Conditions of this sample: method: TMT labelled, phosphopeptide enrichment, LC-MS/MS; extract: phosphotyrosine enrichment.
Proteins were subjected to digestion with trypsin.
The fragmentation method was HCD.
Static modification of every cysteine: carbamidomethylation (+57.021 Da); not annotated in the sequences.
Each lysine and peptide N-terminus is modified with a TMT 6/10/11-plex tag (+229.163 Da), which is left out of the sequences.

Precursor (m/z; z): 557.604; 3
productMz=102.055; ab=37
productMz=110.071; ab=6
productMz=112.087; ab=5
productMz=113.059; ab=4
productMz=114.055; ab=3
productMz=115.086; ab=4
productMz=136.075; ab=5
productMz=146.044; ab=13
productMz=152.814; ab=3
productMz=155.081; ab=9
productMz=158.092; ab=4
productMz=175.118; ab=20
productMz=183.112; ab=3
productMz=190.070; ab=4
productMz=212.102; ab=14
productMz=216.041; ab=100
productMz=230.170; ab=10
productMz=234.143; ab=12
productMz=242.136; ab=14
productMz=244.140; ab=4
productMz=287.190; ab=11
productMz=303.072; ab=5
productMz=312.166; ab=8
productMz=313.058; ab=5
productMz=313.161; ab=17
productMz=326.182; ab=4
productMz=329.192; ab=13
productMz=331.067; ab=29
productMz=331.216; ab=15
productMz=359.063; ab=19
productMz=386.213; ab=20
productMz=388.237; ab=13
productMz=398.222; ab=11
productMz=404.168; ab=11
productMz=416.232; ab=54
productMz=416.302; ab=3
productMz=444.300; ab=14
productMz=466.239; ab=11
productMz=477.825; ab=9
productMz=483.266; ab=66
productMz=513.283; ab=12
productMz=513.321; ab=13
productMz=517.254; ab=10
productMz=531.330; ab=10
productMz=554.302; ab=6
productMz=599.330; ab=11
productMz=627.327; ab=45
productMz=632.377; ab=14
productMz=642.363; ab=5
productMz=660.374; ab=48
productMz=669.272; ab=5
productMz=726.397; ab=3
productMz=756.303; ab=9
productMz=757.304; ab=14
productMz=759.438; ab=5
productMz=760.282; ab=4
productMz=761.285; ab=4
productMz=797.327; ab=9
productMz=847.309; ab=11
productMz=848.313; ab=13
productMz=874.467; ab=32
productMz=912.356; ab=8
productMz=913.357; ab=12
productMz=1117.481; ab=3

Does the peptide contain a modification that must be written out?
Yes. Present: phosphorylation on Y7.

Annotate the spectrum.
m/z 175.118: y1
m/z 329.192: y3
m/z 386.213: y4
m/z 483.266: y5
m/z 242.136: y5^2
m/z 554.302: y6
m/z 797.327: y7
m/z 912.356: y8
m/z 331.216: b1
m/z 444.300: b2
m/z 531.330: b3
m/z 660.374: b4
m/z 759.438: b5
m/z 874.467: b6
m/z 158.092: y1-17
m/z 312.166: y3-17
m/z 466.239: y5-17
m/z 513.321: b3-18
m/z 642.363: b4-18
m/z 416.302: a2
m/z 632.377: a4
m/z 212.102: internal GPG
m/z 102.055: imm. E
m/z 112.087: imm. R-17
m/z 136.075: imm. Y
m/z 216.041: imm. Y(ph)
m/z 230.170: cleaved tag

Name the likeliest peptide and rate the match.
  TLSEVDY[+79.9663]APGPGR	high

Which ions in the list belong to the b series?
b1, b2, b3, b4, b5 and b6.

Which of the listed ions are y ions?
y1, y3, y4, y5, y6, y7 and y8.

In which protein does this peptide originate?
Phosphatidylinositol 3,4,5-trisphosphate 5-phosphatase 2 (Inppl1, Q6P549), residues 1130 to 1142.

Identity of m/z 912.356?
Identity of m/z 912.356: y8 - the last 8 residues (DYAPGPGR), charge 1+.